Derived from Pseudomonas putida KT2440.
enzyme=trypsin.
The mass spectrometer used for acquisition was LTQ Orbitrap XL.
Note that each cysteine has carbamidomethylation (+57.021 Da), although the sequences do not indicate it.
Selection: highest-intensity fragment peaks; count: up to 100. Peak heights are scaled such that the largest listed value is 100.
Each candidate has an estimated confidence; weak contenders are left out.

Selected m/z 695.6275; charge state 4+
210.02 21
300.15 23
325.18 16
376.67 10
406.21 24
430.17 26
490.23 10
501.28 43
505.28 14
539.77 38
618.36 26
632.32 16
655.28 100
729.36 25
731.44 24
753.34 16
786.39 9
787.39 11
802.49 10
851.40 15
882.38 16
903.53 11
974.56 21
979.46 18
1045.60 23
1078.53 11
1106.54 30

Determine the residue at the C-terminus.
Lysine [K].

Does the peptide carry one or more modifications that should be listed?
None to report.

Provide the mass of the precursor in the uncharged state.
2778.481 Da, where the mass equals 4 times (m/z − 1.00728).

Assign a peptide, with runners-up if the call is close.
{"HEYPQPVQVLLGELMAATALLVGAMK": "99%"}

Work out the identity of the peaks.
300.15 is int(LGE), 325.18 is int(QPV), 376.67 is b6²⁺, 406.21 is y4, 430.17 is b3, 490.23 is b8²⁺, 505.28 is y5, 539.77 is b9²⁺, 618.36 is y6, 655.28 is b5, 731.44 is y7, 802.49 is y8, 851.40 is b7, 903.53 is y9, 974.56 is y10, 979.46 is b8, 1045.60 is y11, 1078.53 is b9

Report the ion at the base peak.
m/z 655.28 is b5: the first 5 residues (HEYPQ), charge 1+.

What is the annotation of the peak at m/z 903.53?
m/z 903.53 corresponds to y9, i.e. the last 9 residues (TALLVGAMK), charge 1+.